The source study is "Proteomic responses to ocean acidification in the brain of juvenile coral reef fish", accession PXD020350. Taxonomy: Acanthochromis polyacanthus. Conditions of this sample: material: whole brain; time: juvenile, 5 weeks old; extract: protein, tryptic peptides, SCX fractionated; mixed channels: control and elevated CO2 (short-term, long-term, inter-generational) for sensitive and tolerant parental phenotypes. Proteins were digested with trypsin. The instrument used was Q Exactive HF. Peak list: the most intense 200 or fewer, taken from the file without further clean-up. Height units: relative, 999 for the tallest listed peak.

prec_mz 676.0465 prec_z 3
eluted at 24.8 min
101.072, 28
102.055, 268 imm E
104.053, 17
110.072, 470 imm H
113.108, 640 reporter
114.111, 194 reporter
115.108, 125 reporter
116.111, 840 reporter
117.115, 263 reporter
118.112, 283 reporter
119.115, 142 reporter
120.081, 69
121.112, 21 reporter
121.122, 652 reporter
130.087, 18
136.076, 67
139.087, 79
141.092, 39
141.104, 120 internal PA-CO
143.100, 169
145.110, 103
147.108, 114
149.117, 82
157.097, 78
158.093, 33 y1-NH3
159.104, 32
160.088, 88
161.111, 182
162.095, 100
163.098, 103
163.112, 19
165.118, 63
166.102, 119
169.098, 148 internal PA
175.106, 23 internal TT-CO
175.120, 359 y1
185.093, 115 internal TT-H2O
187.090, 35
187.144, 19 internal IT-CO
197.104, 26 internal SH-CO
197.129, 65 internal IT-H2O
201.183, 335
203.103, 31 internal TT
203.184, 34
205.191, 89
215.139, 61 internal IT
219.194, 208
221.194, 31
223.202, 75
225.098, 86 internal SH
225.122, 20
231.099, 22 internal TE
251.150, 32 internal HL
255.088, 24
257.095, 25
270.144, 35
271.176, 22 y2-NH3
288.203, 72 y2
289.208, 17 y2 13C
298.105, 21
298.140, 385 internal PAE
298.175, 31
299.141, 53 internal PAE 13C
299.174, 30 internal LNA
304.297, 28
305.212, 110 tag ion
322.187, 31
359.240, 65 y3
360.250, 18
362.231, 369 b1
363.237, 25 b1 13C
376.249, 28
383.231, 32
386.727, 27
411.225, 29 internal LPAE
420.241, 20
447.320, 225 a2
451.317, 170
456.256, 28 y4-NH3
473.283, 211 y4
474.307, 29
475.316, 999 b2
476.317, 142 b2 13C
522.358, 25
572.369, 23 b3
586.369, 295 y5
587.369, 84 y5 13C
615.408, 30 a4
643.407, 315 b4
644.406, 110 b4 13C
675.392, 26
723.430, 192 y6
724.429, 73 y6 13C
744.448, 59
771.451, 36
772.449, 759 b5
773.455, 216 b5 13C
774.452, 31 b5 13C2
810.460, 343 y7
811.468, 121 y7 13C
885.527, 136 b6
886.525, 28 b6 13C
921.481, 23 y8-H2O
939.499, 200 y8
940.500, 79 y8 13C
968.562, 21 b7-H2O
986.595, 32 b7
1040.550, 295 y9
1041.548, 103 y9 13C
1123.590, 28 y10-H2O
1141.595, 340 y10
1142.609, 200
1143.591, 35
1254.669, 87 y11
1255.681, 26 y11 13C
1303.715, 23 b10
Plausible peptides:
#1 (+304.21)-GLPAEITTESHLNAIR, almost certain, 99%
Modified residues: an iTRAQ 8-plex tag on the N-terminus; Monoisotopic mass: 2025.1162 Da; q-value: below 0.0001; Observed mass: 2025.118 Da